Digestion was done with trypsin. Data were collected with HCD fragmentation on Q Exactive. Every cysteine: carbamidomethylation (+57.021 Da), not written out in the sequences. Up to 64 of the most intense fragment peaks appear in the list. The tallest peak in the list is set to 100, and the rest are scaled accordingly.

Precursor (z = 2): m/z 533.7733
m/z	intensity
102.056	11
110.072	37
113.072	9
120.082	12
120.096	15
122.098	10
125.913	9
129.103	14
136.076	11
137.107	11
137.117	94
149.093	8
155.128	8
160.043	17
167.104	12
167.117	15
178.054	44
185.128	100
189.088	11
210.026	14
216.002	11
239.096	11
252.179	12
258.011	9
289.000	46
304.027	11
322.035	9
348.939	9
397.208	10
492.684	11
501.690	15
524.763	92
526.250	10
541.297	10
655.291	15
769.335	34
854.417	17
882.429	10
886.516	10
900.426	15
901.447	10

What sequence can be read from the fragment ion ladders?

Precursor m/z 533.7733, charge 2+, neutral mass 1065.532 Da.

y ladder (C-terminus first), start = water + proton (19.018):
y1 185.128: +166.110 = R(+10.01)
y? 541.297: +356.169 = residues left unassigned
y? 900.426: +359.129 = residues left unassigned
Final y -> MH+: 166.11 = R(+10.01)

b ladder, read from the N-terminal end, beginning with a proton (1.007):
b? 397.208: +396.201 = residues left unassigned
b? 526.250: +129.042 = E
b? 655.291: +129.041 = E
b? 769.335: +114.044 = N
b? 882.429: +113.094 = L/I
The whole peptide (MH+ - H2O) lies 166.10 above the last b ion, matching R(+10.01)

Joining the ladders at b 397.208 and y 900.426: 230.09 = a gap that fits E + T (order open)

That gives R[Label:13C(6)15N(4)][gap 230.09]EENLR[Label:13C(6)15N(4)]; these steps do not settle the rest. Any L could be I.

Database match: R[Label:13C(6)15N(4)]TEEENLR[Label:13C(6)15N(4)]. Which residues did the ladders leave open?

TE accounts for the 230.09 gap (calc. 230.090).
Whole peptide: calculated 1065.532 Da, measured 1065.532.

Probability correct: 0.99
What each peak is:
102.056,imm. E
167.117,y1-H2O
185.128,y1
397.208,b3
524.763,precursor-H2O²⁺
526.250,b4
541.297,y4
655.291,b5
769.335,b6
882.429,b7
900.426,y7